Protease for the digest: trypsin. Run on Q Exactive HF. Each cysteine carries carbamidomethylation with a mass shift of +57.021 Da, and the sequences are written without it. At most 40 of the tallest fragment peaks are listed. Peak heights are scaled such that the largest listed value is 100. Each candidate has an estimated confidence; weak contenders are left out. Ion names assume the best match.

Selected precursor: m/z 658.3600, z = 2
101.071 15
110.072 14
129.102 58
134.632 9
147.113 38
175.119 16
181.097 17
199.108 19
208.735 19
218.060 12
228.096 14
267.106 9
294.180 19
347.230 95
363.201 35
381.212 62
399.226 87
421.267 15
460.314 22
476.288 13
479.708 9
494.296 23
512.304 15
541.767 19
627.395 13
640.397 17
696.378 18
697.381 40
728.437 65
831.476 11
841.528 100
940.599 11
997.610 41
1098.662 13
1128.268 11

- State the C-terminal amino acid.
  Lysine, written K.

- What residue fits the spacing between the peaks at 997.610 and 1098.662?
  The residue mass of threonine (T) is 101.048, which matches the gap of 101.052.

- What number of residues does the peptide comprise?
  Peptide length = 12 residues.

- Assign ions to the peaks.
  - y1 +K, 147.113
- y5, 627.395
- y6 +T, 728.437
- y7 +I, 841.528
- y7^2, 421.267
- y8 +V, 940.599
- y9 +G, 997.610
- y10 +T, 1098.662
- b2 +GC, 218.060
- y1-H2O, 129.102

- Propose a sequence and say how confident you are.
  {"GCTGVITLNRPK": "99%"}

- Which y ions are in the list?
  y1, y5, y6, y7, y8, y9 and y10.

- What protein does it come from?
  3-hydroxyisobutyryl-CoA hydrolase, mitochondrial (HIBCH, Q6NVY1), residues 44 to 55.